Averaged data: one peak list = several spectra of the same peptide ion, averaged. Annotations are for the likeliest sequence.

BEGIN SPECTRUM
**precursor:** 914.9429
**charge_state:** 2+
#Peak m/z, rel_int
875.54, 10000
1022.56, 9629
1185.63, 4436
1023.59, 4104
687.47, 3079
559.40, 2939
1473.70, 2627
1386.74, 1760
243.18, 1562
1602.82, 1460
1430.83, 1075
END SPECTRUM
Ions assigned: 687.47 is y6 | 875.54 is y8 | 1022.56 is y9 | 1185.63 is y10 | 1386.74 is y12 | 1473.70 is y13 | 1602.82 is y14 | 1023.59 is y9 iso1
Best match: LLESNSYFGMEPSQVK [90%]
PTMs: none | Elemental formula: C81H125N19O27S | Calculated mass: 1827.8713 Da | Matched intensity: 87% | Backbone bonds with an ion: 7 of 15 | Stretches of unproven order: N5-S6, G9-M10, E11-K16

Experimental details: The sample analysed here came from Zea mays. The technique used to fragment the peptides was HCD. Fragment tolerance: 0.5 m/z.